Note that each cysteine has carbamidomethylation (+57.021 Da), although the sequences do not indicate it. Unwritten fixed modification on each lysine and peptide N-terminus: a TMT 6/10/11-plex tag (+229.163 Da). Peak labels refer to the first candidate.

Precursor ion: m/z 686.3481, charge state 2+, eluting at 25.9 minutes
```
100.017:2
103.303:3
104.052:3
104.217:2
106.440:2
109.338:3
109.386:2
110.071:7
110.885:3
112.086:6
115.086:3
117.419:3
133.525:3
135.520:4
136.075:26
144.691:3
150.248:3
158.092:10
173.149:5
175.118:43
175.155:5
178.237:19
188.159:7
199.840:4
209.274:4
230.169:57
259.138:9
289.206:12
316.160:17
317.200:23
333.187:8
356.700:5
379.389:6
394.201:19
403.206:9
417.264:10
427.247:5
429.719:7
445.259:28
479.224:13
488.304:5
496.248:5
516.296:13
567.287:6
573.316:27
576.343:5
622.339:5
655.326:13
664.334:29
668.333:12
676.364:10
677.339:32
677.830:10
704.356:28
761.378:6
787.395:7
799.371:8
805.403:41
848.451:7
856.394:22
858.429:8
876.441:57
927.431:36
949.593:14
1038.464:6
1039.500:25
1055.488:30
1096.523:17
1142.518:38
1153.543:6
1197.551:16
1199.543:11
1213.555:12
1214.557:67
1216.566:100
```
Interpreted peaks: 104.05 [immonium M] | 112.09 [immonium R-NH3] | 136.08 [immonium Y] | 158.09 [y1-NH3+] | 175.12 [y1+] | 230.17 [cleaved tag] | 259.14 [y2-NH3+] | 289.21 [a1+] | 316.16 [y3-NH3+] | 317.20 [b1+] | 333.19 [y3+] | 417.26 [a2+] | 427.25 [b2-H2O+] | 445.26 [b2+] | 479.22 [y4-NH3+] | 488.30 [a3+] | 496.25 [y4+] | 516.30 [b3+] | 567.29 [y5+] | 573.32 [b4+] | 668.33 [y6+] | 676.36 [a5+] | 677.34 [precursor-H2O++] | 677.83 [precursor-NH3++] | 704.36 [b5+] | 787.40 [b6-H2O+] | 799.37 [y7+] | 805.40 [b6+] | 848.45 [a7+] | 856.39 [y8+] | 858.43 [b7-H2O+] | 876.44 [b7+] | 927.43 [y9+] | 1038.46 [y10-NH3+] | 1039.50 [b8+] | 1055.49 [y10+] | 1096.52 [b9+]
Peptide call: SQAGMTAYGTR
Certainty: confident, 99%
Mods: only the fixed ones
Chemical formula: C54[13C]4H95N16[15N]O19S
Calculated monoisotopic mass: 1370.6815 Da
Share of listed intensity explained: 60%
Backbone bonds with an ion: 10 of 10
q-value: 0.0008
Organism: Felis catus
Precursor neutral mass: 1370.682 Da
Peptide ends: one end was not made by the enzyme

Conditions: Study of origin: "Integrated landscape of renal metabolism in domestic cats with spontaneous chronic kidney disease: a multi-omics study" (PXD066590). The sample analysed here came from Felis catus. Conditions of this sample: material: kidney cortex. Digestion: trypsin. Note that the instrument was Orbitrap Fusion Lumos.